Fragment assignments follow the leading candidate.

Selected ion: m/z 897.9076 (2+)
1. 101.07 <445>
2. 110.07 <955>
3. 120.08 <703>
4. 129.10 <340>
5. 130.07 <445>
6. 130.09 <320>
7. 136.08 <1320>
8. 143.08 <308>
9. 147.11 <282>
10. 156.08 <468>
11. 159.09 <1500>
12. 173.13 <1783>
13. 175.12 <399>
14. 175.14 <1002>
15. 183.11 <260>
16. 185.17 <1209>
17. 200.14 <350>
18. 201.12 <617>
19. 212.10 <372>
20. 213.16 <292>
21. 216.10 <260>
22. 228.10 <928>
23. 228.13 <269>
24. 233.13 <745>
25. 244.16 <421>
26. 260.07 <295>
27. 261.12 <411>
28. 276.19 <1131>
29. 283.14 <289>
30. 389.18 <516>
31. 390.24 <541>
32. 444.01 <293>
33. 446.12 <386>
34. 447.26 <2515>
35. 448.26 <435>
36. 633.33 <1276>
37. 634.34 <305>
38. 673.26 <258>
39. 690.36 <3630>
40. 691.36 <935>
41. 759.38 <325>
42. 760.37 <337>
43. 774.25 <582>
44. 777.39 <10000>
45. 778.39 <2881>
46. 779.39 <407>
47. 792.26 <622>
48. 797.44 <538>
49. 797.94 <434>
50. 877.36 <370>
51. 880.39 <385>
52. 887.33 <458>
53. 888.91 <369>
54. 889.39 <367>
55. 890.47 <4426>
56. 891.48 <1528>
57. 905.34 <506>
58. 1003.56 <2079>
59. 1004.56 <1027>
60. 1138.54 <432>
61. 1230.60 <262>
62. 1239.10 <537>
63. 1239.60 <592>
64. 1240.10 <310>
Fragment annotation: none made
Proposed sequence: no reliable match
Observed mass: 1793.801 Da

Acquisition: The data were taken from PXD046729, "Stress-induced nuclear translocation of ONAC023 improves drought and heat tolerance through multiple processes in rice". Sample origin: Oryza sativa. Sample details: strain: Zhonghua 11 (japonica); material: seedlings; extract: anti-FLAG immunoprecipitation, in-gel trypsin digest. The peptides were measured on LTQ Orbitrap Velos. Low-resolution MS/MS; allow 0.5 m/z on fragment masses.